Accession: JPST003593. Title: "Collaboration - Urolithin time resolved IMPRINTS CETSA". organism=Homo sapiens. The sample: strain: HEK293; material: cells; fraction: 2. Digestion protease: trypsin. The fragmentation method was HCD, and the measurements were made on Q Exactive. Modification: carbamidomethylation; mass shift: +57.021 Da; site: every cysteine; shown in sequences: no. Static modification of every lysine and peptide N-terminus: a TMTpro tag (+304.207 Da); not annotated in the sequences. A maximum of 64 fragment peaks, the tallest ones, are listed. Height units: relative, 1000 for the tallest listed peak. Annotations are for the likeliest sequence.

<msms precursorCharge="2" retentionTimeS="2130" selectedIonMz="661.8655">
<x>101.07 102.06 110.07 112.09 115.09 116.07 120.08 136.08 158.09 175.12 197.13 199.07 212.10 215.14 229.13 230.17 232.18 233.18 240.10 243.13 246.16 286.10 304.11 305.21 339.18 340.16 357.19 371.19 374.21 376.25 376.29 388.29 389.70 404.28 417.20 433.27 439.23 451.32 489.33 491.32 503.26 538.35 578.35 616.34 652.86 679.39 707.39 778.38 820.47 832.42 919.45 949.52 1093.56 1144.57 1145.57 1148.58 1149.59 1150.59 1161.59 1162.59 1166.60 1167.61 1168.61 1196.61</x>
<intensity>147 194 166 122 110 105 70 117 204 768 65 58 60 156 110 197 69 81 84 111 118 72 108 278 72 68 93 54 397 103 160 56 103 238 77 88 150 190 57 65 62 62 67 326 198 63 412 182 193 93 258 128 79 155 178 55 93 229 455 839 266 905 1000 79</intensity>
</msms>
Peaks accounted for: 175.12 = y1 | 246.16 = y2 | 374.21 = y3 | 503.26 = y4 | 616.34 = y5 | 832.42 = y7 | 919.45 = y8 | 404.28 = b1 | 491.32 = b2 | 578.35 = b3 | 707.39 = b4 | 820.47 = b5 | 949.52 = b6 | 158.09 = y1-NH3 | 229.13 = y2-NH3 | 357.19 = y3-NH3 | 376.29 = a1 | 679.39 = a4 | 652.86 = parent-H2O++ | 286.10 = internal SSE-H2O | 304.11 = internal SSE | 371.19 = internal LEQ | 417.20 = internal SSEL | 101.07 = imm Q | 102.06 = imm E | 112.09 = imm R-NH3 | 305.21 = intact tag
Assignment: VSSELEQAR
Probability: 99%
PTMs: only the fixed ones
Molecular formula: C49[13C]7H96N14[15N]2O20
Monoisotopic mass: 1321.7162 Da
Matched intensity: 42%
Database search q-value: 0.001
Organism: Homo sapiens
Precursor neutral mass: 1321.716 Da